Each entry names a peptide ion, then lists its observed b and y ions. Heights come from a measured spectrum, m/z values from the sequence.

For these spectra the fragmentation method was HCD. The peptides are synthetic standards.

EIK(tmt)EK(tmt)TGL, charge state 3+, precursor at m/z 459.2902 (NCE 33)
132.102/260 = y1; 189.123/330 = y2; 243.134/80 = b2; 290.171/110 = y3;
543.850/589 = b5 2+; 567.368/999 = y6 2+; 594.374/210 = b6 2+; 600.392/120 = b3;
622.884/90 = b7 2+; 647.429/230 = y4; 776.472/220 = y5

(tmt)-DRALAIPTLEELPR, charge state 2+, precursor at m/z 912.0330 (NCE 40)
175.119/670 = y1; 272.172/865 = y2; 345.197/366 = b1; 385.256/767 = y3;
483.800/146 = b7 2+; 501.298/280 = b2; 514.298/621 = y4; 534.324/451 = b8 2+;
572.335/85 = b3; 590.866/292 = b9 2+; 643.341/73 = y5; 655.388/999 = b10 2+;
685.419/85 = b4; 719.909/707 = b11 2+; 739.938/658 = y13 2+; 756.457/439 = b5;
776.451/110 = b12 2+; 824.977/73 = b13 2+; 857.473/73 = y7; 869.541/597 = b6;
954.525/901 = y8; 1067.609/439 = y9; 1138.647/366 = y10; 1180.725/110 = b9;
1251.731/305 = y11; 1309.768/390 = b10; 1322.768/512 = y12; 1438.810/451 = b11;
1551.894/61 = b12; 1648.947/280 = b13

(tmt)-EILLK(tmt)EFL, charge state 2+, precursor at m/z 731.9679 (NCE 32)
359.213/599 = b1; 472.297/390 = b2; 528.365/519 = b5 2+; 585.381/380 = b3;
592.886/999 = b6 2+; 666.421/849 = b7 2+; 698.465/280 = b4; 765.471/300 = y4;
878.555/240 = y5; 991.639/260 = y6; 1104.723/230 = y7

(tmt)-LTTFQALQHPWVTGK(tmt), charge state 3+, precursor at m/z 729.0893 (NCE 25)
343.254/60 = b1; 376.276/30 = y1; 410.250/20 = y5 2+; 433.297/140 = y2;
444.302/20 = b2; 458.776/609 = y6 2+; 527.306/270 = y7 2+; 534.345/310 = y3;
545.350/20 = b3; 591.335/50 = y8 2+; 633.413/200 = y4; 635.361/999 = b9 2+;
647.877/30 = y9 2+; 683.396/20 = y10 2+; 683.888/90 = b10 2+; 692.418/30 = b4;
776.927/120 = b11 2+; 819.493/110 = y5; 820.477/80 = b5; 820.959/10 = y12 2+;
826.462/150 = b12 2+; 871.483/10 = y13 2+; 876.985/30 = b13 2+; 891.514/110 = b6;
916.545/769 = y6; 922.007/50 = y14 2+; 1004.598/90 = b7; 1053.604/40 = y7;
1132.656/270 = b8; 1181.663/10 = y8; 1269.715/120 = b9

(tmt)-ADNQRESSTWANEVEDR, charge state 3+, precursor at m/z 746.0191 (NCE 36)
175.119/999 = y1; 290.146/588 = y2; 301.207/118 = b1; 407.722/176 = b5 2+;
416.234/470 = b2; 419.188/59 = y3; 472.243/59 = b6 2+; 518.257/235 = y4;
530.277/118 = b3; 609.799/176 = b9 2+; 647.299/59 = y5; 658.336/118 = b4;
702.839/235 = b10 2+; 738.357/294 = b11 2+; 761.342/235 = y6; 795.379/353 = b12 2+;
832.380/353 = y7; 859.900/646 = b13 2+; 909.434/176 = b14 2+; 910.912/529 = y15 2+;
968.425/59 = y16 2+; 973.956/294 = b15 2+; 1018.459/235 = y8; 1031.469/529 = b16 2+;
1119.506/118 = y9; 1206.539/118 = y10; 1293.571/118 = y11; 1422.613/59 = y12

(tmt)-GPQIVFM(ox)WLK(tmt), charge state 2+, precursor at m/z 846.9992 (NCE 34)
287.192/460 = b1; 376.276/999 = y1; 384.244/40 = b2; 489.360/430 = y2;
512.303/390 = b3; 625.387/619 = b4; 675.439/340 = y3; 703.907/30 = y9 2+;
724.456/689 = b5; 822.474/70 = y4; 871.524/310 = b6; 969.543/130 = y5;
1018.559/90 = b7; 1068.611/90 = y6; 1181.695/20 = y7; 1204.639/40 = b8;
1317.723/40 = b9; 1406.807/20 = y9

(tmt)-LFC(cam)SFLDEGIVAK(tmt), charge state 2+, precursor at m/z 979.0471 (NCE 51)
343.254/999 = b1; 376.276/250 = y1; 447.313/200 = y2; 490.323/410 = b2;
546.381/70 = y3; 650.353/330 = b3; 716.487/20 = y5; 737.385/230 = b4;
884.454/90 = b5; 997.538/20 = b6; 1112.565/90 = b7; 1241.607/20 = b8

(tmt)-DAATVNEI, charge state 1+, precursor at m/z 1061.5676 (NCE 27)
345.197/250 = b1; 375.187/30 = y3; 416.234/250 = b2; 487.271/519 = b3;
588.319/709 = b4; 687.387/999 = b5; 717.378/20 = y7; 801.430/490 = b6;
930.473/799 = b7

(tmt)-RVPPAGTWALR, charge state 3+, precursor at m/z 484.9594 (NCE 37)
175.119/849 = y1; 193.639/579 = b1 2+; 243.174/40 = b2 2+; 273.163/20 = y4 2+;
288.203/80 = y2; 291.700/190 = b3 2+; 340.226/220 = b4 2+; 359.240/320 = y3;
375.745/80 = b5 2+; 386.271/350 = b1; 404.256/130 = b6 2+; 436.243/210 = y8 2+;
454.779/360 = b7 2+; 484.769/360 = y9 2+; 545.319/589 = y4; 547.819/669 = b8 2+;
583.338/709 = b9 2+; 639.880/170 = b10 2+; 646.367/240 = y5; 703.389/929 = y6;
750.482/40 = b5; 774.426/939 = y7; 807.504/50 = b6; 871.478/999 = y8;
908.552/310 = b7; 968.531/619 = y9; 1067.600/130 = y10; 1094.631/40 = b8;
1165.668/90 = b9